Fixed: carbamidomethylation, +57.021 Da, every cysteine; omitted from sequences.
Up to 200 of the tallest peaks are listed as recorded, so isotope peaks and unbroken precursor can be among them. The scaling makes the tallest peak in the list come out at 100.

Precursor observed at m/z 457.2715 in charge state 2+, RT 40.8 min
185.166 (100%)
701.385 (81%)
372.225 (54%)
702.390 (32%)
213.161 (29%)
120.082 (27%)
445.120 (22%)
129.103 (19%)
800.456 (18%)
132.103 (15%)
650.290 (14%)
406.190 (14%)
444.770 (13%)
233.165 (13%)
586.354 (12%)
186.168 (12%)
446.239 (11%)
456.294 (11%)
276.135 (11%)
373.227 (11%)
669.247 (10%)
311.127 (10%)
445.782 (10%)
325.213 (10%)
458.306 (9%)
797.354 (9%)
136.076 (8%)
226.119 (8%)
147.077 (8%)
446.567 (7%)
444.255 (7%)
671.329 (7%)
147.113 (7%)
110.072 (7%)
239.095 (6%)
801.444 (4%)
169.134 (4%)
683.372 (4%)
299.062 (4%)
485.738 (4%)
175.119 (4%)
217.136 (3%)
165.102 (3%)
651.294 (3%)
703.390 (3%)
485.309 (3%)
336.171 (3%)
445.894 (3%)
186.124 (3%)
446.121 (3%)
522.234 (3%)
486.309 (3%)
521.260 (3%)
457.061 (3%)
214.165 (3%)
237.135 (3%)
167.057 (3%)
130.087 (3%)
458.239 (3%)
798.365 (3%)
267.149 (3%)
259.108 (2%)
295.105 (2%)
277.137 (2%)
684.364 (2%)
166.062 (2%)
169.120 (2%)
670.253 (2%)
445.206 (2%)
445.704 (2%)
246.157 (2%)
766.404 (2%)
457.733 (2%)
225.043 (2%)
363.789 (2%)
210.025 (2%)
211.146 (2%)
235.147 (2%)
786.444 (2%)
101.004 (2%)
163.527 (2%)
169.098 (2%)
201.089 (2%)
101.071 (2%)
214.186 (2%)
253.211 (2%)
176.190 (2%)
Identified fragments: 101.071 (imm(Q)), 129.103 (y1-H2O), 130.087 (y1-NH3), 147.113 (y1), 185.166 (a2), 186.168 (a2 13C), 211.146 (internal LP), 213.161 (b2), 214.165 (b2 13C), 226.119 (internal PQ), 372.225 (y3), 373.227 (y3 13C), 485.309 (y4), 586.354 (y5), 683.372 (y6-H2O), 684.364 (y6-NH3), 701.385 (y6), 702.390 (y6 13C), 703.390 (y6 13C2), 800.456 (y7)
ID: LVDTLPQK (0.99)
Chemical formula: C41H72N10O13; Error: +0.5 ppm; Matched intensity: 52%; Bonds covered: 6 of 7

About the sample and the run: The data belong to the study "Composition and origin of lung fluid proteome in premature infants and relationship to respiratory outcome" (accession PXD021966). Sample organism: Homo sapiens. Sample conditions: material: tracheal aspirate; clinical group: intubated premature infant with lung injury. Cleavage enzyme: trypsin. Instrument = Q Exactive; fragmentation = HCD.